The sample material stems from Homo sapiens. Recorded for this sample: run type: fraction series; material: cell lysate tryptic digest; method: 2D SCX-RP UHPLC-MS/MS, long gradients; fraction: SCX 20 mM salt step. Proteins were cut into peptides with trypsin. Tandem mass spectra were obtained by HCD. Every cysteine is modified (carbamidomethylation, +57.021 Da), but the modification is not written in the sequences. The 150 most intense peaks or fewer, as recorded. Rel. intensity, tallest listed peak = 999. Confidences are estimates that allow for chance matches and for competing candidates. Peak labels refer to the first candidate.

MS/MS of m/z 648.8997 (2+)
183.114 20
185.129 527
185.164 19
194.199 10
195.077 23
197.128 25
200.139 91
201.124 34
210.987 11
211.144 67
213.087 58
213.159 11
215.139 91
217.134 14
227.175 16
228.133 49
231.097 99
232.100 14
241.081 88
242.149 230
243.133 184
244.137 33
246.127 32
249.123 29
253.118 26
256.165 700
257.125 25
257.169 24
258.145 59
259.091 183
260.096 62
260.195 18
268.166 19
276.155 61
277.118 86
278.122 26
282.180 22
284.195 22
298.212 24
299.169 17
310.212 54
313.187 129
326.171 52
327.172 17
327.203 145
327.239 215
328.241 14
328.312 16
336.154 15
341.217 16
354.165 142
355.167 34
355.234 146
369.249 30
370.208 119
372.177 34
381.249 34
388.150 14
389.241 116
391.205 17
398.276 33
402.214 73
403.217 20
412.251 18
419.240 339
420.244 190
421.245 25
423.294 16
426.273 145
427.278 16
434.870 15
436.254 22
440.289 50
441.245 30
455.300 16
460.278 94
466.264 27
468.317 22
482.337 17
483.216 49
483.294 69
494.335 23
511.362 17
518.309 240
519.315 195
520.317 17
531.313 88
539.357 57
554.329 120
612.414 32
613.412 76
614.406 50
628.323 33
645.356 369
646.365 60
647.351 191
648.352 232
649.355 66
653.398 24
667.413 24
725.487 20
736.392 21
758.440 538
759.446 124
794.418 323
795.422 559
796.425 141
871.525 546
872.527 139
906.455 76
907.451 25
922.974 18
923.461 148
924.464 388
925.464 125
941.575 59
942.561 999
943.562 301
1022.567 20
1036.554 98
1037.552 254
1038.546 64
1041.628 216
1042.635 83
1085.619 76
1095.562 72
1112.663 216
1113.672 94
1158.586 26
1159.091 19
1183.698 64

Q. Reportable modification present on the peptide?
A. Yes. The peptide carries the following: deamidation on Q12.

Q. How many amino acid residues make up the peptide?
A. The peptide has 13 residues.

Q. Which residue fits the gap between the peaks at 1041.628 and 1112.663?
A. The two peaks differ by 71.035; this matches alanine (A), residue mass 71.037.

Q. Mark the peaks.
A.
185.129 b2
200.139 internal IN-CO
215.139 internal IQ(+0.98)-CO
227.175 internal LI
228.133 internal IN
242.149 internal AAV
243.133 internal IQ(+0.98)
244.137 internal IQ(+0.98) iso1
256.165 b3
257.125 internal NAA
257.169 b3 iso1
258.145 y2-H2O
276.155 y2
284.195 internal VAL
298.212 internal ALI
299.169 internal INA
313.187 internal AAVA
327.239 a4
328.241 a4 iso1
341.217 internal LIN
355.234 b4
370.208 internal INAA
389.241 y3
398.276 a5
426.273 b5
427.278 b5 iso1
460.278 y4
511.362 a6
531.313 y5
539.357 b6
645.356 y6
646.365 y6 iso1
758.440 y7
759.446 y7 iso1
871.525 y8
872.527 y8 iso1
942.561 y9
943.562 y9 iso1
1041.628 y10
1042.635 y10 iso1
1112.663 y11
1113.672 y11 iso1
1183.698 y12

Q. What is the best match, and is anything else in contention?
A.
- LAAVALINAAIQ(+0.98)K (99%)